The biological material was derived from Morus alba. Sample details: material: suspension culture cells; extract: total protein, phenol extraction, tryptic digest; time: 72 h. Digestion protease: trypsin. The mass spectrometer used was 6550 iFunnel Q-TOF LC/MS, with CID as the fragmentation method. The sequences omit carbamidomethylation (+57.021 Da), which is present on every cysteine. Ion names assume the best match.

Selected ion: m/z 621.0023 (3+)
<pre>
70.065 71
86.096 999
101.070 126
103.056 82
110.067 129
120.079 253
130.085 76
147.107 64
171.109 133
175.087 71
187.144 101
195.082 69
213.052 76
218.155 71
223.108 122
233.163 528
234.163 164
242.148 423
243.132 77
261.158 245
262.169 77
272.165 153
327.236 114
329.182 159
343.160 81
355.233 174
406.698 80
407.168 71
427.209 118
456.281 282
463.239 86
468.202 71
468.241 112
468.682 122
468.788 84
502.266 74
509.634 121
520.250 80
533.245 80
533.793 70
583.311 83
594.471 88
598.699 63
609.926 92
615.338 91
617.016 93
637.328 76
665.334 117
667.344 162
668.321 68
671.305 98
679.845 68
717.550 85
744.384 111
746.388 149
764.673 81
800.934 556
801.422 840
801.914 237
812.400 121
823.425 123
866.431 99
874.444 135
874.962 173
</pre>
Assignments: y4 = 468.241, y6 = 667.344, y8 = 823.425, y13++ = 679.845, y14++ = 744.384, y15++ = 800.934, y16++ = 874.444, b2 = 261.158, b7 = 812.400, b7++ = 406.698, b8++ = 463.239, y1-NH3 = 130.085, a2 = 233.163, Imm-L/I = 86.096, Imm-Q = 101.070, Imm-F = 120.079
Top hit: IFLEDGHLIGVAQSYAK
Match confidence: confident
Modified residues: none | Elemental formula: C86H133N21O25 | Backbone bonds with an ion: 9 of 16 | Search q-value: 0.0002 | Measured neutral mass: 1859.985 Da | Stretches of unproven order: D5-H7, G10-V11, A12-Q13, S14-K17